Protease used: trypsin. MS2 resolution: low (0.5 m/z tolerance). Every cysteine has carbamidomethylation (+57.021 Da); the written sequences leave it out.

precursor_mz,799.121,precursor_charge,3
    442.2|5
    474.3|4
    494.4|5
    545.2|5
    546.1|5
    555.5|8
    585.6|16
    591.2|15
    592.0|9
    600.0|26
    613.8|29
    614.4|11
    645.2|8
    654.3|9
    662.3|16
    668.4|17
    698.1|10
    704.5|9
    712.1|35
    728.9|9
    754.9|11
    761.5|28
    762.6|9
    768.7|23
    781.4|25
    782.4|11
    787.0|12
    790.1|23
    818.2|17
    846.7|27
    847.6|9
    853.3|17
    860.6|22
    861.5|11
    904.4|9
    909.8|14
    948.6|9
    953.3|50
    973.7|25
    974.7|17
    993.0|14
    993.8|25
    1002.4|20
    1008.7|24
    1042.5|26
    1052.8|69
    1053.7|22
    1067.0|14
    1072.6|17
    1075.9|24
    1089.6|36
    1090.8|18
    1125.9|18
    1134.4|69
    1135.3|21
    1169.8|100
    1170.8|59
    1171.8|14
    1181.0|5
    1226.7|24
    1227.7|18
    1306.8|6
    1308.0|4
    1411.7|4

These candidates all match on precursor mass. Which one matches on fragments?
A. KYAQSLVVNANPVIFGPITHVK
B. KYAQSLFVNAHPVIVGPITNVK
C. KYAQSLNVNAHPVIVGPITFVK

C, peptide KYAQSLNVNAHPVIVGPITFVK. Matched ions (b and y): 8 for A, 7 for B and 27 for C.

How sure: 99%
Fragment ions:
  442.2 b12+++
  474.3 b4-NH3
  494.4 y4
  585.6 y11++
  613.8 b11++
  662.3 b12++
  704.5 y6
  712.1 b13++
  761.5 y7
  762.6 y7 M+1
  768.7 b14++
  818.2 b15++
  846.7 b16++
  853.3 y16++
  860.6 y8
  861.5 y8 M+1
  904.4 b8
  909.8 y17++
  953.3 y18++
  973.7 y9
  974.7 y9 M+1
  1002.4 b19++
  1052.8 y20++
  1072.6 b10-NH3 or y10
  1075.9 b20++
  1089.6 b10
  1090.8 b10 M+1
  1134.4 y21++
  1169.8 y11
  1170.8 y11 M+1
  1226.7 b11
  1227.7 b11 M+1
  1306.8 y12
  1308.0 y12 M+1